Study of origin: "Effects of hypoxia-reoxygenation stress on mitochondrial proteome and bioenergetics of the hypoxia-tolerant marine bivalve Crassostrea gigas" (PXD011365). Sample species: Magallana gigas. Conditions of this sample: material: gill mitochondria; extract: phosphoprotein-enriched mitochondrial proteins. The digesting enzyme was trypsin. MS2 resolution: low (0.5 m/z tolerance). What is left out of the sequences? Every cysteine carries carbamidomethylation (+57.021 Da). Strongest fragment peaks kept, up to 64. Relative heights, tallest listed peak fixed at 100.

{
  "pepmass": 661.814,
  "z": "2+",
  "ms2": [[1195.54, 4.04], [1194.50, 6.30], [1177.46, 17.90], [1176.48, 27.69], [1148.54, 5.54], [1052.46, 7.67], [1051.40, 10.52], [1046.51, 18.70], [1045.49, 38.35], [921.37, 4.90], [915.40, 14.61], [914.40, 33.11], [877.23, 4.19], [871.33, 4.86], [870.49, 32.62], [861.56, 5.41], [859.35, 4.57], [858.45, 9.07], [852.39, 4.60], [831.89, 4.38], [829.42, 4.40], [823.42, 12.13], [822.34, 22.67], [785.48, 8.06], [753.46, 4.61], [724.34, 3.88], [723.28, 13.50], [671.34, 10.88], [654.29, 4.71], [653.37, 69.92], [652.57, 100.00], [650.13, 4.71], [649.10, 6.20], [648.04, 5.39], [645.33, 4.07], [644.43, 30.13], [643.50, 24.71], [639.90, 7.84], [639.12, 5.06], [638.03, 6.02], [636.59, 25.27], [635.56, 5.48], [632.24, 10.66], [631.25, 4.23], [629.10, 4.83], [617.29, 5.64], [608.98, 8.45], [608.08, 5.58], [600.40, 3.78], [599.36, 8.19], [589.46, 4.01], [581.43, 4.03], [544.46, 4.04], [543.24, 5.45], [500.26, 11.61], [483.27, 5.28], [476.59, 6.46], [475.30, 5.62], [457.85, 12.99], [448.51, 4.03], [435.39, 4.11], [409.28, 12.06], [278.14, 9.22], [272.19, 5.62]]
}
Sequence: RDGTLQNEMMK - confident, 99%
Mods: none
Elemental formula: C52H91N17O19S2
Calculated mass: 1321.6119 Da
Backbone bonds with an ion: 7 of 10
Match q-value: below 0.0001
Protein: Alpha-actinin, sarcomeric (CGI_10003110, K1RH58)
Residues: 602-612
Organism: Magallana gigas
Precursor neutral mass: 1321.613 Da
Stretches of unproven order: R1-D2, G3-L5
Fragment annotation: 278.14: y2, 409.28: y3, 1051.40: y9, 272.19: b2, 543.24: b5, 671.34: b6, 785.48: b7, 914.40: b8, 457.85: b8(2+), 1045.49: b9, 1176.48: b10, 652.57: parent-H2O(2+), 915.40: b8 M+1, 1046.51: b9 M+1, 1052.46: y9 M+1, 1177.46: b10 M+1